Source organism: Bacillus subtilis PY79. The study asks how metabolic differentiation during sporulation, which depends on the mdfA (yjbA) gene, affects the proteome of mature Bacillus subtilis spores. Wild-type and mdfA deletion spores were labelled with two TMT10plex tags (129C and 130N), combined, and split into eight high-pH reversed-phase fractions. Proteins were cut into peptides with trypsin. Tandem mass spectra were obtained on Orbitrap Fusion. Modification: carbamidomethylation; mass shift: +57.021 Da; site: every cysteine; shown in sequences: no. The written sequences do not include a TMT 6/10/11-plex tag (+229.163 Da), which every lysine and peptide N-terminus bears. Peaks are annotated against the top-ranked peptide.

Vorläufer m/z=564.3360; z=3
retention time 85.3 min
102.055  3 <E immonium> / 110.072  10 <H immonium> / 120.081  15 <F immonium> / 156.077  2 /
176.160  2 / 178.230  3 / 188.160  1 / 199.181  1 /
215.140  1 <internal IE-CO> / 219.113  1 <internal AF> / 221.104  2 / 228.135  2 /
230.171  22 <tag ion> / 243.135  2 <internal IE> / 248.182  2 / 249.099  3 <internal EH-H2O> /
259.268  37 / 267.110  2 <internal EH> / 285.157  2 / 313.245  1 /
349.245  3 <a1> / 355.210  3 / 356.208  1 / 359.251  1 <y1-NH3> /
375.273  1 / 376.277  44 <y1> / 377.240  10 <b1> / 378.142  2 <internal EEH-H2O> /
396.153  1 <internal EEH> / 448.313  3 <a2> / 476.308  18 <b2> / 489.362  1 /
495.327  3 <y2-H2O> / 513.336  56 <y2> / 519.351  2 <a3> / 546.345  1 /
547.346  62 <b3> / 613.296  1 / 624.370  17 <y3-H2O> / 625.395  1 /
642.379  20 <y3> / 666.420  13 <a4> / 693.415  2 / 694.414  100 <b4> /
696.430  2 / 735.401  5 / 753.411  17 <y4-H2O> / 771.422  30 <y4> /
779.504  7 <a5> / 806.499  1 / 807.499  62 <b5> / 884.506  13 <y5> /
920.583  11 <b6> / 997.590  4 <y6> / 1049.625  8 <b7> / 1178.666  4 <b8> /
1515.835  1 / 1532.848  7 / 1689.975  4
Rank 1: FVAFLIEEHK
Probability: 0.99
Modifications: only the fixed ones
Formula: C76[13C]8H129N15[15N]2O19
Calculated monoisotopic mass: 1689.9860 Da
Error: +0.1 ppm
Intensity explained: 87%
Cleavages seen: 9 of 9
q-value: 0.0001
Species: Bacillus subtilis
Measured neutral mass: 1689.986 Da
Residues the ladder does not order: none